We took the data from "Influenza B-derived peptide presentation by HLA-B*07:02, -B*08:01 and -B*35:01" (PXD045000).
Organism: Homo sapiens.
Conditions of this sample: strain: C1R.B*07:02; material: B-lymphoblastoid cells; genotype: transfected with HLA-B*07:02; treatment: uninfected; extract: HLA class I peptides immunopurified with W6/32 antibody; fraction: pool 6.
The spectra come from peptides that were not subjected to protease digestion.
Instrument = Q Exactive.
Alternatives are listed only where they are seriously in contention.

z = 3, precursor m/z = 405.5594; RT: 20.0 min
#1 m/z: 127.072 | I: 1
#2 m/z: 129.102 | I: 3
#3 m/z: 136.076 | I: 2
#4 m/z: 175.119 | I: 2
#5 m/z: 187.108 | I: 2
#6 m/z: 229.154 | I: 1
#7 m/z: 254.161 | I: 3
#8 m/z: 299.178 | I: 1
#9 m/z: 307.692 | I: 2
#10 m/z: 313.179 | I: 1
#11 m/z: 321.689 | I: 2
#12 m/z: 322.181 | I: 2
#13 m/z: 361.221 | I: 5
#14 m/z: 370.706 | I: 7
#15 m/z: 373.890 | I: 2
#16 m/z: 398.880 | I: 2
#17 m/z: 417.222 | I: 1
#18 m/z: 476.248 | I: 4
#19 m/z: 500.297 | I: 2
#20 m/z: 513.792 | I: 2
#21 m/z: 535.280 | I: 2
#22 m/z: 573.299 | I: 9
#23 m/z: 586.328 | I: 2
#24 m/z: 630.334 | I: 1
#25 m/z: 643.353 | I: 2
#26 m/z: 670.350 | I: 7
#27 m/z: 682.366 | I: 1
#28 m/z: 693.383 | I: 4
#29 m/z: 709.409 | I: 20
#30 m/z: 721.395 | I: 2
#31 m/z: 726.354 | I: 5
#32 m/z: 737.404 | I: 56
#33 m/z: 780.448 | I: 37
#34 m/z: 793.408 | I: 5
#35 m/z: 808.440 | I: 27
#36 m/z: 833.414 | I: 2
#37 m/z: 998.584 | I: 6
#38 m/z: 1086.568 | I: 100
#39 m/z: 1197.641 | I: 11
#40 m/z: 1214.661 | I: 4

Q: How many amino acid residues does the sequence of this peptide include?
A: 10 residues in total.

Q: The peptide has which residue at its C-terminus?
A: R, that is, arginine.

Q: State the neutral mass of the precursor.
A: 1213.656 Da = 3 × (m/z − 1.00728).

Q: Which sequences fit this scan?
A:
1. KPRYPPDSVR (0.99)

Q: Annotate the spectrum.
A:
1086.568  y9
573.299  y5
670.350  y6
361.221  y3
726.354  internal PRYPPD
1214.661  precursor
476.248  y4
833.414  y7
175.119  y1
535.280  y9-NH3++
321.689  b5++
136.076  immonium Y
417.222  internal PRY
313.179  b5-NH3++

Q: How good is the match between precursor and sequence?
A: Theoretical m/z 405.5595; mass error -0.3 ppm.

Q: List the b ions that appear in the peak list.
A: b5.

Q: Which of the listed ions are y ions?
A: y1, y3, y4, y5, y6, y7 and y9.